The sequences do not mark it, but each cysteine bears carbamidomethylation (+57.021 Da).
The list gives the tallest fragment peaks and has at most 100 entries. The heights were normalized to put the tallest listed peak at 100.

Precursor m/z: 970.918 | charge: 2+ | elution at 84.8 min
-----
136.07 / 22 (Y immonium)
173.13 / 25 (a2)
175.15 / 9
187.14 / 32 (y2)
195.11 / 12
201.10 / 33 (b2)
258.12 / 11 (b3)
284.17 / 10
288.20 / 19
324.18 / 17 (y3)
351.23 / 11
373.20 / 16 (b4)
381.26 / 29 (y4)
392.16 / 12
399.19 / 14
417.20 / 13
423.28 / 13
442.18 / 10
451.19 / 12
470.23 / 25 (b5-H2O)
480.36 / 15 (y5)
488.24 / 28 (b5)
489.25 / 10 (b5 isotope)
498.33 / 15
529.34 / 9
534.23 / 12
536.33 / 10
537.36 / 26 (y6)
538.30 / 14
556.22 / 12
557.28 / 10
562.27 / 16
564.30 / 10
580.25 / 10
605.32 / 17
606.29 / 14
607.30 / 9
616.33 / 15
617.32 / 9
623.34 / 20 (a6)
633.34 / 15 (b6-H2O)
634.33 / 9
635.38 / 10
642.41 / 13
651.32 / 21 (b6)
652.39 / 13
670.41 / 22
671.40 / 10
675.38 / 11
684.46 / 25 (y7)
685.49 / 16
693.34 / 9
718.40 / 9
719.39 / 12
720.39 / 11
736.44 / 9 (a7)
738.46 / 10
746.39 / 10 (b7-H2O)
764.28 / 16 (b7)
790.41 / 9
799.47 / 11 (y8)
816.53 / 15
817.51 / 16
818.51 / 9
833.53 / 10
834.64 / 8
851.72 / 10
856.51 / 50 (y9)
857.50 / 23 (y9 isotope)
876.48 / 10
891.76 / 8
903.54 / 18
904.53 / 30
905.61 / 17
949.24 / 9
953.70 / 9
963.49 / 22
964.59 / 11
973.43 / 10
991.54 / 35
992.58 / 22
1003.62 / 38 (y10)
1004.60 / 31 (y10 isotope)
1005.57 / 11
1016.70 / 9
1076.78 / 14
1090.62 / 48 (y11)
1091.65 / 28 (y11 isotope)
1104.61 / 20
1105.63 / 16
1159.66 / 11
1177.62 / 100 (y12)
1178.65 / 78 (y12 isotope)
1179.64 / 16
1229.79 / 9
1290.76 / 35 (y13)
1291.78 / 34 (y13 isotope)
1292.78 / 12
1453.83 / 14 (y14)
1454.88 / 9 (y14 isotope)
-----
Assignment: AEGDDYLSSFGDFGVGHPA (near certain)
PTMs: none
Molecular formula: C86H117N21O31
Theoretical neutral mass: 1939.8224 Da
Share of listed intensity explained: 51%
Taxon: Toxoplasma gondii
Measured neutral mass: 1939.821 Da

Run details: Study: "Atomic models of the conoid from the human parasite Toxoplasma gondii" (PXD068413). Organism(s): Toxoplasma gondii. Digested with trypsin. Instrument = Orbitrap Eclipse. The fragment scans are low resolution (about ±0.5 m/z).